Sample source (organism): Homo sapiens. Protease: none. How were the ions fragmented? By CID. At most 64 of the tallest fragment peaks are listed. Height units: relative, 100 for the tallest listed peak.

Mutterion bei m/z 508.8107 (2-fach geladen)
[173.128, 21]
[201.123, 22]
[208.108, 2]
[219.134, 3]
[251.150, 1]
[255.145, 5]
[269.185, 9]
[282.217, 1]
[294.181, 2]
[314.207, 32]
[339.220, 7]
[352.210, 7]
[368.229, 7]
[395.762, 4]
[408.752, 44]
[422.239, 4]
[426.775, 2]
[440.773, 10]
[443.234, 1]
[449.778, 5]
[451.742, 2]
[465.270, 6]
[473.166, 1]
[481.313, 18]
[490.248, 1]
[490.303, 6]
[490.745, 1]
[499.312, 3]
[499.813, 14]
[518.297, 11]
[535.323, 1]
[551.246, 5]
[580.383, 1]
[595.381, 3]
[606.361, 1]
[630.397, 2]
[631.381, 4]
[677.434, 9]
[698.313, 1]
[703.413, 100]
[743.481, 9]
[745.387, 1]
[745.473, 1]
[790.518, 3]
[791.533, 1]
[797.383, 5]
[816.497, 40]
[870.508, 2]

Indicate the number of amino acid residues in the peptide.
The peptide has 9 residues.

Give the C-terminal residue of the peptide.
Lysine (K).

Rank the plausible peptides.
SILPAIFQK
Certainty: 0.98

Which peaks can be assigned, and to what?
{"y3": 422.239, "y4": 535.323, "y5": 606.361, "y6": 703.413, "y6(2+)": 352.210, "y7": 816.497, "y7(2+)": 408.752, "b2": 201.123, "b3": 314.207, "b6": 595.381, "b8": 870.508, "y4-NH3": 518.297, "a2": 173.128}

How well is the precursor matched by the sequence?
The m/z calculates to 508.8106, so the error is +0.2 ppm.

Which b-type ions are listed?
b2, b3, b6 and b8.

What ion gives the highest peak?
mz=703.413; ion=y6; description=the last 6 residues (PAIFQK), charge 1+

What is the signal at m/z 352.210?
m/z 352.210 is assigned as y6(2+), that is, the last 6 residues (PAIFQK), charge 2+.